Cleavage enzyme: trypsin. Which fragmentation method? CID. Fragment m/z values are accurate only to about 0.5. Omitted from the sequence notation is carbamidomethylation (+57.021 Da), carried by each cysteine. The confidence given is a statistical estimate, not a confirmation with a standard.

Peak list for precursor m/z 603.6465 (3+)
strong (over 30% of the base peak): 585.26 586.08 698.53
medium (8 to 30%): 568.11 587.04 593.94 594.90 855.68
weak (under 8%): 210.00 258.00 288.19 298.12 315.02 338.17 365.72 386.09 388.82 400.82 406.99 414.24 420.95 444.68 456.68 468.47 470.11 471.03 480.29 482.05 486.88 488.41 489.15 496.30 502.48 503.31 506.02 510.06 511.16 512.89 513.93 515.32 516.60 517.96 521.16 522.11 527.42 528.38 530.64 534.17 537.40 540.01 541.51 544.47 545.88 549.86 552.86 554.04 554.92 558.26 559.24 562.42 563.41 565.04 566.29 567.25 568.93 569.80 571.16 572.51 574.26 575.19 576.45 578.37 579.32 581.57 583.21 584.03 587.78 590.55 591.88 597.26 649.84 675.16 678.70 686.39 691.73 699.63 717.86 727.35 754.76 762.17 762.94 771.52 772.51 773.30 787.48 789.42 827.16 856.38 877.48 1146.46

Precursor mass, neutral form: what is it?
It comes to 1807.918 Da, via (m/z − 1.00728) × 3.

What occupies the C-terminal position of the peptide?
R = arginine.

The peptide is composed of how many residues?
It contains 18 residues.

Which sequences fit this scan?
VGEQPPRPATTTGAAAER [very strong]

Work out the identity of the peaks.
y6 = 574.26; y13 2+ = 649.84; y14 2+ = 698.53; y16 2+ = 827.16; y17 2+ = 855.68; b4 = 414.24; b11 2+ = 568.11; b15 2+ = 717.86

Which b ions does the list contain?
b4, b11 and b15.

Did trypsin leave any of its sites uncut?
No site was missed.